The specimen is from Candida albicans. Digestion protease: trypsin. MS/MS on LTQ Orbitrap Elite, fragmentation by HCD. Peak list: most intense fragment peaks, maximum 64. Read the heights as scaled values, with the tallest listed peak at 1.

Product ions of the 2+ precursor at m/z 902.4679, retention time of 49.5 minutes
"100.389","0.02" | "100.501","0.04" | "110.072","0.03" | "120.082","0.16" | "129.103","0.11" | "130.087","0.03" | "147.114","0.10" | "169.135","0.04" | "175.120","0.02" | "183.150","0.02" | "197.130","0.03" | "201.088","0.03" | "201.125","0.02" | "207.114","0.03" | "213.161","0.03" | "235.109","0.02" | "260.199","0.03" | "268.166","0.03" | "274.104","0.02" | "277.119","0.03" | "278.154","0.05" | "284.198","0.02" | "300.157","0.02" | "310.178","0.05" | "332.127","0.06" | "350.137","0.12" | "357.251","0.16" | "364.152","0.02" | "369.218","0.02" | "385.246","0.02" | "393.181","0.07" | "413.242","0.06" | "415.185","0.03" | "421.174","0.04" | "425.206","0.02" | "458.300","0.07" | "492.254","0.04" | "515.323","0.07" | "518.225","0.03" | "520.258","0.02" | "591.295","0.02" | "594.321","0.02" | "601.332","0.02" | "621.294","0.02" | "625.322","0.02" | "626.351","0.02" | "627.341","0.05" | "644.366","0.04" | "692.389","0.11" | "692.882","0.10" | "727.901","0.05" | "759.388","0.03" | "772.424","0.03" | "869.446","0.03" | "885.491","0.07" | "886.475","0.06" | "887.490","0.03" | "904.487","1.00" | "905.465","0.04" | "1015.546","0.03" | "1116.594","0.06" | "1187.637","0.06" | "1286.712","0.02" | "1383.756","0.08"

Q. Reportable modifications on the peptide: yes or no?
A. Nope.

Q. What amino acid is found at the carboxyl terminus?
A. K (lysine).

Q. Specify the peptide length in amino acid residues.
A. Its length is 17 residues.

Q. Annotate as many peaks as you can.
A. [(147.114, "y1"), (260.199, "y2"), (515.323, "y5"), (644.366, "y6"), (759.388, "y7"), (887.490, "y8"), (1015.546, "y9"), (1116.594, "y10"), (1187.637, "y11"), (594.321, "y11++"), (1286.712, "y12"), (1383.756, "y13"), (727.901, "y14++"), (235.109, "b2"), (350.137, "b3"), (421.174, "b4"), (518.225, "b5"), (129.103, "y1-H2O"), (130.087, "y1-NH3"), (626.351, "y6-H2O"), (627.341, "y6-NH3"), (332.127, "b3-H2O"), (207.114, "a2"), (393.181, "a4"), (268.166, "APV internal"), (274.104, "SDA internal"), (369.218, "PVAT internal"), (120.082, "imm(F)")]

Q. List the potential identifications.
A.
#1 FSDAPVATQKDEPTGIK, probability 99%